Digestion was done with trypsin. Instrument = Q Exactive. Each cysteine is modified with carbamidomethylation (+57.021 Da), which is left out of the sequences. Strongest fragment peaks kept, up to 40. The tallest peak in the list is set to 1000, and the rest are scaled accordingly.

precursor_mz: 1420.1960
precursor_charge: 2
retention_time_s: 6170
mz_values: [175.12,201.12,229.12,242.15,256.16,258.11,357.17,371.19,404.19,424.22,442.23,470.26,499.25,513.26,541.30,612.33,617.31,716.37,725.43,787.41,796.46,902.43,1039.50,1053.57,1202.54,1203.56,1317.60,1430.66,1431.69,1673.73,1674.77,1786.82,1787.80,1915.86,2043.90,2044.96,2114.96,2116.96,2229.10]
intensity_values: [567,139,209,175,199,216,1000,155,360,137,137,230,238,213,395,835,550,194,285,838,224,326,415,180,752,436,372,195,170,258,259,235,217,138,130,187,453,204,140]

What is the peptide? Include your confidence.
VEQIAAIAQELNELDYHDAVNVNDR (99%)

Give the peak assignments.
m/z 175.12: y_1+
m/z 404.19: y_3+
m/z 617.31: y_5+
m/z 716.37: y_6+
m/z 787.41: y_7+
m/z 902.43: y_8+
m/z 1039.50: y_9+
m/z 1202.54: y_10+
m/z 1317.60: y_11+
m/z 1430.66: y_12+
m/z 1673.73: y_14+
m/z 1786.82: y_15+
m/z 1915.86: y_16+
m/z 2043.90: y_17+
m/z 2114.96: y_18+
m/z 229.12: b_2+
m/z 357.17: b_3+
m/z 470.26: b_4+
m/z 541.30: b_5+
m/z 612.33: b_6+
m/z 725.43: b_7+
m/z 796.46: b_8+
m/z 1053.57: b_10+
m/z 201.12: a_2+
m/z 242.15: internal QI
m/z 256.16: internal IAA
m/z 258.11: internal EQ
m/z 442.23: internal EQIA

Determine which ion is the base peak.
mz=357.17; ion=b_3+; description=the first 3 residues (VEQ), charge 1+